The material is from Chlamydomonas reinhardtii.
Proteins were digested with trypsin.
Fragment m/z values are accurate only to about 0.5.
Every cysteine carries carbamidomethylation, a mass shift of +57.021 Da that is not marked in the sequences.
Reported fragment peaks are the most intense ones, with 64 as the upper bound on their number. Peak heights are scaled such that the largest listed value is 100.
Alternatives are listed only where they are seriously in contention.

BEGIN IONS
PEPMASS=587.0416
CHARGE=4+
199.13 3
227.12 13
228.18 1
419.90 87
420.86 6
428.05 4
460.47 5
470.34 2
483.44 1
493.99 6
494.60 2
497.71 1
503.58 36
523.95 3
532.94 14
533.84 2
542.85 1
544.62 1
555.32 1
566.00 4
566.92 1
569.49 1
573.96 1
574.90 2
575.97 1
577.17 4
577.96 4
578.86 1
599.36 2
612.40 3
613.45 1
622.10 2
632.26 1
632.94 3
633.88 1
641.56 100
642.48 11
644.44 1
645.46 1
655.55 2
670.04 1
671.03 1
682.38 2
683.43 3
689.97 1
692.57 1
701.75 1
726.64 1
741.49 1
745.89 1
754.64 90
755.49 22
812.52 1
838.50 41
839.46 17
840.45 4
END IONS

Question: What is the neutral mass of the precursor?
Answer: Computed: 2344.137 Da. Method: (m/z − 1.00728) × 4.

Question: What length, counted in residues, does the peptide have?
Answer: It contains 22 residues.

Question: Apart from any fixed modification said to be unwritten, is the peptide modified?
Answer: No, none to report.

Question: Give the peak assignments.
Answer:
612.40: y6
838.50: y8
419.90: y8++
599.36: b6
641.56: b12++
754.64: b14++
503.58: b14+++
227.12: y2-NH3
532.94: y10++ or b10-H2O++
839.46: y8 iso1

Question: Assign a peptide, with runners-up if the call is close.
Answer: AKQAAEPKEEAQPEPEEAPAPK
Conf.: 0.99

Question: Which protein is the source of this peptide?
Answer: Uncharacterized protein (CHLRE_02g081250v5, A0A2K3E0L8), residues 363 to 384.

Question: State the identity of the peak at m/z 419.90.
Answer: Identity of m/z 419.90: y8++ - the last 8 residues (PEEAPAPK), charge 2+.

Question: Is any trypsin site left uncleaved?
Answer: Total missed: 2 (after K2 and K8).

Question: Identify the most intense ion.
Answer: The signal at m/z 641.56 corresponds to b12++, namely the first 12 residues (AKQAAEPKEEAQ), charge 2+.